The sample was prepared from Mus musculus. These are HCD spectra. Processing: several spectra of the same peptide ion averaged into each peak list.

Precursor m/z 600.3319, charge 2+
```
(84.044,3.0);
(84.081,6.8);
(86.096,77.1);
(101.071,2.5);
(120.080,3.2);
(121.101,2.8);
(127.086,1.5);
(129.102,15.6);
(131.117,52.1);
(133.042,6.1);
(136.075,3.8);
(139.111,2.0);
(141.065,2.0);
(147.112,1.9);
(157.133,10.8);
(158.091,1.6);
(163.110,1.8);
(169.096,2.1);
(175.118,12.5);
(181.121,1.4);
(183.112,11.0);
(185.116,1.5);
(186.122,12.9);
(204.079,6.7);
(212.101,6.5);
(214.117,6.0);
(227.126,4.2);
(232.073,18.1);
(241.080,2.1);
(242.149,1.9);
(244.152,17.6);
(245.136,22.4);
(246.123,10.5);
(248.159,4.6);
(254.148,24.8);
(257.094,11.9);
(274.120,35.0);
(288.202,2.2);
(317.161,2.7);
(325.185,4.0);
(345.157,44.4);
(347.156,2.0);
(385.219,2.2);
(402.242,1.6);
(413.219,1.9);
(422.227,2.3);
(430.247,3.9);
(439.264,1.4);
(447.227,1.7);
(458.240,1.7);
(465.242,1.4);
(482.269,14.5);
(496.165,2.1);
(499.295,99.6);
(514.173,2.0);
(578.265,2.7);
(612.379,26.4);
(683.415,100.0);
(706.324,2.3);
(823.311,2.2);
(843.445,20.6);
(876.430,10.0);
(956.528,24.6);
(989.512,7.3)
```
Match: DKLC[+57.0215]AIPNLR, highly likely, 95%
Modifications: carbamidomethylation on C4
Calculated monoisotopic mass: 1198.6492 Da
Protein: Albumin (Alb, P07724)
Species: Mus musculus
Order taken from the database: D1-K2
Identified fragments: 84.081 (immonium K-NH3) | 86.096 (immonium L/I) | 133.042 (immonium C(cam)) | 158.091 (y1-NH3) | 175.118 (y1) | 204.079 (internal C[+57.0215]A-CO) | 212.101 (internal PN) | 232.073 (internal C[+57.0215]A) | 246.123 (internal LC[+57.0215]-CO) | 274.120 (internal LC[+57.0215]) | 288.202 (y2) | 325.185 (internal IPN) | 345.157 (internal LC[+57.0215]A) | 385.219 (y3-NH3) | 402.242 (y3) | 422.227 (y7(2+)) | 458.240 (internal LC[+57.0215]AI) | 482.269 (y4-NH3) | 499.295 (y4) | 612.379 (y5) | 683.415 (y6) | 843.445 (y7) | 956.528 (y8)